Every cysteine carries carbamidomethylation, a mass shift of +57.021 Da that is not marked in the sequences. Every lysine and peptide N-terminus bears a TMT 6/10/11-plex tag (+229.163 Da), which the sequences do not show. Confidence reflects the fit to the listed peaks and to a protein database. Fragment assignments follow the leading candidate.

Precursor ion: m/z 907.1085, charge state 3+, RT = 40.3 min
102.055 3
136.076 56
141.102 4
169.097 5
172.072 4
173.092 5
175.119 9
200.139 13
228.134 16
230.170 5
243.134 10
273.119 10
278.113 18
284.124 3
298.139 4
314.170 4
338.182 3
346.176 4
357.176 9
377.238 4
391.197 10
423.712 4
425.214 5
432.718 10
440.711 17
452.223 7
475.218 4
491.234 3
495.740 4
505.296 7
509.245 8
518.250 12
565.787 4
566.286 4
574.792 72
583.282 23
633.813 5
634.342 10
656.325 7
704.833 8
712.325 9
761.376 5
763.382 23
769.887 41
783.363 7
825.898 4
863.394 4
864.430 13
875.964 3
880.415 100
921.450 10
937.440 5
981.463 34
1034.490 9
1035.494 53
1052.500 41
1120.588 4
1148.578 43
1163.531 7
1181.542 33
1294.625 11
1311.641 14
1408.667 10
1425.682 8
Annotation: 102.055 immonium E, 136.076 immonium Y, 141.102 int. PA-CO, 169.097 int. PA, 172.072 int. GN, 173.092 int. AT, 175.119 y1, 200.139 int. NL-CO, 228.134 int. NL, 230.170 cleaved tag, 243.134 int. LE, 273.119 int. TGN, 278.113 int. YN, 298.139 int. PAE, 314.170 int. LEA, 338.182 y2, 357.176 int. NLE, 377.238 b1, 391.197 int. NLY, 425.214 y3, 440.711 y8^2, 491.234 y9^2, 505.296 b2, 583.282 y5, 634.342 b3, 704.833 y13^2, 712.325 y6, 763.382 b4, 783.363 y7, 863.394 y8-NH3, 864.430 b5, 880.415 y8, 921.450 b6, 981.463 y9, 1034.490 y10-H2O, 1035.494 b7, 1052.500 y10, 1120.588 a8, 1148.578 b8, 1163.531 y11-H2O, 1181.542 y11, 1294.625 y12, 1311.641 b9, 1408.667 y13, 1425.682 b10
Interpretation: FQEETGNLYNLEATPAEGTSYR (99%)
Chemical formula: C116[13C]4H180N29[15N]O42
Calculated mass: 2718.2976 Da
Error: +2.2 ppm
Intensity explained: 77%
Cleavages seen: 20 of 21
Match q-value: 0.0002
Measured neutral mass: 2718.304 Da

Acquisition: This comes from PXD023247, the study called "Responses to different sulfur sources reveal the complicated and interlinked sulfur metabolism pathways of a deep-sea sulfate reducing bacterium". The origin of the sample is Oceanidesulfovibrio marinus. Sample details: run type: fraction series; strain: CS1; material: cells. Enzyme: trypsin. The instrument in this experiment was Q Exactive Plus; ions were fragmented by HCD.